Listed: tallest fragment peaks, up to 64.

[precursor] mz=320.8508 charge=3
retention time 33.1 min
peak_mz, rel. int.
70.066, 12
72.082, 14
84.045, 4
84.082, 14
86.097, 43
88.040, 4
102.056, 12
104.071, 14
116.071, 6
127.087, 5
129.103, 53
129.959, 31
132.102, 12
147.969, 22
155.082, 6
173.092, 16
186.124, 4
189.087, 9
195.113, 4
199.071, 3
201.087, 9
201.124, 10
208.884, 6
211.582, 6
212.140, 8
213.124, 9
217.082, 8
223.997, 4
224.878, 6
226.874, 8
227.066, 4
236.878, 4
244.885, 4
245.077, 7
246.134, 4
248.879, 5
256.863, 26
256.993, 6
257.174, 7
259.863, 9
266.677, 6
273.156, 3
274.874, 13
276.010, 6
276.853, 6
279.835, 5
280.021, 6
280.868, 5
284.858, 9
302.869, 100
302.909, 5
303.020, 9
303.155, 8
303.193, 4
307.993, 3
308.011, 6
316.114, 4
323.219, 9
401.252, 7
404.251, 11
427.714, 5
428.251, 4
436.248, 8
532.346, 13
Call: AEDIKSGKL
Match confidence: 0.99
Modified residues: none
Molecular formula: C41H73N11O15
Theoretical neutral mass: 959.5288 Da
Mass error: +1.9 ppm
Cleavages seen: 5 of 8
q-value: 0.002
Observed mass: 959.531 Da
Residues the ladder does not order: A1-E2, S6-K8
Fragment matches: imm(E-H2O) 84.05, imm(K-NH3) 84.08, imm(L/I) 86.10, imm(D) 88.04, imm(E) 102.06, y1 132.10, a2 173.09, b2 201.09, y5 2+ 266.68, b3 316.11, y6 2+ 323.22, y4 404.25, y8-H2O 2+ 436.25, y5 532.35

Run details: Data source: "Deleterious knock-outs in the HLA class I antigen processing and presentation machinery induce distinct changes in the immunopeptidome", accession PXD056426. The sample was obtained from Homo sapiens. The study examines how knocking out single genes of the HLA class I antigen processing and presentation machinery (B2M, TAP1, TAP2, TAPBP, IRF2, PDIA3, ERAP1, GANAB, SPPL3, CANX, CALR) in isogenic HAP1 cells changes the presented immunopeptidome compared with wild type cells. Three biological replicates per clone were immunoprecipitated for HLA-I peptides and measured by DDA and DIA, alongside shotgun proteomics. The sample: strain: HAP1; material: cultured cells; extract: HLA class I immunopeptides (W6/32 immunoprecipitation). Prep note: protease digestion skipped. Peptides were fragmented with HCD and the spectra were recorded on Q Exactive HF.